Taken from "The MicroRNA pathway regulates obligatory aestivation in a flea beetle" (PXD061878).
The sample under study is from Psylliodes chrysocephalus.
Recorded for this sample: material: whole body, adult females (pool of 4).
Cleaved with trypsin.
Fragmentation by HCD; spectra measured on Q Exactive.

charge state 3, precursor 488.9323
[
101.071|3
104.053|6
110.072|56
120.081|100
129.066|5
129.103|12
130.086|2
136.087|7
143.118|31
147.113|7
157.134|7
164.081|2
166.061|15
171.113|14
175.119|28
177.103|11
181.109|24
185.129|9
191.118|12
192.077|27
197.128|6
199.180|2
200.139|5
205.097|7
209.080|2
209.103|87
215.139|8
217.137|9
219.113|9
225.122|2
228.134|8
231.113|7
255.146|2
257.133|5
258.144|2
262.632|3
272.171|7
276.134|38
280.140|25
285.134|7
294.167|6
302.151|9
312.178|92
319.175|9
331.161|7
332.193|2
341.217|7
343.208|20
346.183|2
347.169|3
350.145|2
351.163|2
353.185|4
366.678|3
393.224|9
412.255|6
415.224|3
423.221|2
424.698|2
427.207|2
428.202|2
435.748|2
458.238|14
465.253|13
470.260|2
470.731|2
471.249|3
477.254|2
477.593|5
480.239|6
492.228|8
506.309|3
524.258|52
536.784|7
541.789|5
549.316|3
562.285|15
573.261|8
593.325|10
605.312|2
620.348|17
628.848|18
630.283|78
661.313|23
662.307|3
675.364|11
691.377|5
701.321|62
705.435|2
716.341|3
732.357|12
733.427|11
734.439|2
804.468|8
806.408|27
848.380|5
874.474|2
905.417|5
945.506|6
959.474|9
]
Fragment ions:
- 110.072: imm. H
- 175.119: y1+
- 181.109: a2+
- 209.103: b2+
- 262.632: y4++
- 280.140: b3+
- 294.167: y2-H2O+
- 312.178: y2+
- 331.161: y5++
- 341.217: internal-LIN
- 350.145: internal-HPD
- 366.678: y6++
- 393.224: b4+
- 412.255: internal-ALIN
- 423.221: y7++
- 427.207: y3+
- 465.253: y12+++
- 480.239: y8++
- 506.309: b5+
- 524.258: y4+
- 536.784: y9++
- 593.325: y10++
- 620.348: b6+
- 628.848: y11++
- 661.313: y5+
- 705.435: a7+
- 732.357: y6+
- 733.427: b7+
- 804.468: b8+
- 959.474: y8+
Proposed peptides:
1. AHALINIAHPDHR	0.99
Molecular formula: C64H101N23O17; Mass error: +0.3 ppm; Bond coverage: 12 of 12; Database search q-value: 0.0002; Protein match: Acetyl-CoA hydrolase (PSYICH_LOCUS1176, A0A9P0CIF1); Protein positions: 446-458; Neutral mass: 1463.775 Da; Order not shown by the fragments: none